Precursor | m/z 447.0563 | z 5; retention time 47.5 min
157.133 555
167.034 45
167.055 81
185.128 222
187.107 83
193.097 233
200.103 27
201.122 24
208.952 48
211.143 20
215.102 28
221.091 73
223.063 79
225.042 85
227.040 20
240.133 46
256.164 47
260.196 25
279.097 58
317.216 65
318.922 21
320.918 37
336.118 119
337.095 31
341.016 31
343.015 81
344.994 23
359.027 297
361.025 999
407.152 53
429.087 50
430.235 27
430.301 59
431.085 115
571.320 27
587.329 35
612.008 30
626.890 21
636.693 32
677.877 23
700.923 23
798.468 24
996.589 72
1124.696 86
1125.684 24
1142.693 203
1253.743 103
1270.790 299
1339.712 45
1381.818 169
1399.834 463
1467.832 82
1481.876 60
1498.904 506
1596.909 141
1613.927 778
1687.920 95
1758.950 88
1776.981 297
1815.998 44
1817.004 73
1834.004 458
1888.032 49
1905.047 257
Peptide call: ALAAAGYDVEKNNSRIKLGLK
Assignment confidence: toss-up
Other possibilities: ALAAAGYDVEKNNSRIKLGIK [toss-up]
Identified fragments (first sequence):
- a2, 157.133
- b2, 185.128
- int(DV-CO), 187.107
- int(GY-CO), 193.097
- int(AAG), 200.103
- int(DV), 215.102
- int(GY), 221.091
- b3, 256.164
- y2, 260.196
- int(YD), 279.097
- y3, 317.216
- int(GYD), 336.118
- int(AGYD), 407.152
- y4, 430.301
- y16+++, 612.008
- y11-H2O++, 626.890
- y14-H2O++, 798.468
- y10, 1142.693
- y11, 1270.790
- y12-H2O, 1381.818
- y12, 1399.834
- y13-NH3, 1481.876
- y13, 1498.904
- y14-NH3, 1596.909
- y14, 1613.927
- y15, 1776.981
- y16-H2O, 1815.998
- y16-H2O 13C, 1817.004
- y16, 1834.004
- y17-NH3, 1888.032
- y17, 1905.047

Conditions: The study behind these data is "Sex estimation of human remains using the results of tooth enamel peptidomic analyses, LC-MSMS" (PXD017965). The material is from Homo sapiens. Experimental condition: material: tooth enamel (archaeological remains). There was no protease digestion in this experiment. For these measurements the instrument was Q Exactive.